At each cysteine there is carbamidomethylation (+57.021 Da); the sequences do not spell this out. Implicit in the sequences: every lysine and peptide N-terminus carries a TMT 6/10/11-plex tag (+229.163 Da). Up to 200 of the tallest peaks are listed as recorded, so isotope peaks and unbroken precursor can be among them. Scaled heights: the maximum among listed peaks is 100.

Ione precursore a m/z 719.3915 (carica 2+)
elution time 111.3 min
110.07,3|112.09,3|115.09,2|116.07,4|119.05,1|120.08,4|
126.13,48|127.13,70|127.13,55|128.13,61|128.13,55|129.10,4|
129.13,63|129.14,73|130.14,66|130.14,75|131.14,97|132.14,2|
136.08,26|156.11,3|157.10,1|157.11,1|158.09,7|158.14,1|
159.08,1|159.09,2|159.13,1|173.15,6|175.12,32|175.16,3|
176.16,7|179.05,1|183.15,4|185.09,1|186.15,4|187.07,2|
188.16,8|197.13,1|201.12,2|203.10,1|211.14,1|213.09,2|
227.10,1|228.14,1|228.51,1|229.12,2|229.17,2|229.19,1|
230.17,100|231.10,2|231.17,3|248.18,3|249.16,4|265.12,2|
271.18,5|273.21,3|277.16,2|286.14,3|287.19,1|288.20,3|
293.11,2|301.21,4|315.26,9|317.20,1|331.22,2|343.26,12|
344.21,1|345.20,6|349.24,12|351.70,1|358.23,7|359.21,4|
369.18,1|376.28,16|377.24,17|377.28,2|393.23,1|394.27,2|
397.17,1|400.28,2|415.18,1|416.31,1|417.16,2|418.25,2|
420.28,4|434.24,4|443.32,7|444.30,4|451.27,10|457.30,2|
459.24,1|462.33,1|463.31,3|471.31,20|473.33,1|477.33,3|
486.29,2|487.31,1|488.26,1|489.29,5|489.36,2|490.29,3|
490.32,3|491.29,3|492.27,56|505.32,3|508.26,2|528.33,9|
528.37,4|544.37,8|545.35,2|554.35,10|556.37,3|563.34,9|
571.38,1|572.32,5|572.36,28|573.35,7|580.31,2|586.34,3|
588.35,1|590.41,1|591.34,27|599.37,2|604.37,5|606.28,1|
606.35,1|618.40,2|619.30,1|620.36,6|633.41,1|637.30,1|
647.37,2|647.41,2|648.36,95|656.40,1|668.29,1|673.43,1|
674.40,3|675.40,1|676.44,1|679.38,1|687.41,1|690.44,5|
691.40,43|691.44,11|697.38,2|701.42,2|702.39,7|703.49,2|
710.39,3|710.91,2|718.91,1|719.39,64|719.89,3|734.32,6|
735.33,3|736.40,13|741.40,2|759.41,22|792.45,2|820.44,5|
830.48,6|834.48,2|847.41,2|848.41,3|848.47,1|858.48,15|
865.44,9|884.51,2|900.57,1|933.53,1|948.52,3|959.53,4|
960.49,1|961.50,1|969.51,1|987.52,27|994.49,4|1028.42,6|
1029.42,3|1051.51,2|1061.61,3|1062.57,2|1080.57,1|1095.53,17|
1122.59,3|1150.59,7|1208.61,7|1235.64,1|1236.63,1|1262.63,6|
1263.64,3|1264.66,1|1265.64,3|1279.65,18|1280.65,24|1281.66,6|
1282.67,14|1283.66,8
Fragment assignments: 112.09 -> immonium R-17, 126.13 -> reporter ion, 127.13 -> reporter ion, 127.13 -> reporter ion, 128.13 -> reporter ion, 128.13 -> reporter ion, 129.13 -> reporter ion, 129.14 -> reporter ion, 130.14 -> reporter ion, 130.14 -> reporter ion, 131.14 -> reporter ion, 132.14 -> reporter ion 13C, 136.08 -> immonium Y, 157.11 -> y1-18, 158.09 -> y1-17, 175.12 -> y1, 230.17 -> intact tag, 231.17 -> intact tag 13C, 271.18 -> y2-17, 286.14 -> internal EGV, 288.20 -> y2, 315.26 -> a1, 343.26 -> b1, 415.18 -> internal EEGV, 416.31 -> a2, 417.16 -> internal TEEG, 434.24 -> y3-17, 444.30 -> b2, 451.27 -> y3, 545.35 -> a3, 573.35 -> b3, 580.31 -> y4, 674.40 -> a4, 675.40 -> a4 13C, 679.38 -> y5, 702.39 -> b4, 710.39 -> p-18^2+, 719.39 -> p^2+, 719.89 -> p^2+ 13C, 736.40 -> y6, 741.40 -> b5-18, 759.41 -> b5, 830.48 -> a6, 848.41 -> y7-17, 858.48 -> b6, 865.44 -> y7, 959.53 -> a7, 969.51 -> b7-18, 987.52 -> b7, 994.49 -> y8, 1095.53 -> y9, 1122.59 -> a8, 1150.59 -> b8
Best candidate: LTEEGVEYLR (99%)
Modified residues: only the fixed ones
Elemental formula: C61[13C]4H105N14[15N]O21
Precursor mass error: -2.1 ppm
Share of listed intensity explained: 60%
Cleavages seen: 9 of 9
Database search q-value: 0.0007
Observed mass: 1436.768 Da

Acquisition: Origin (species): Saccharomyces cerevisiae. Recorded for this sample: strain: BY4743 (diploid); material: isolated nuclei. The proteins had been digested by trypsin. The data come from Q Exactive.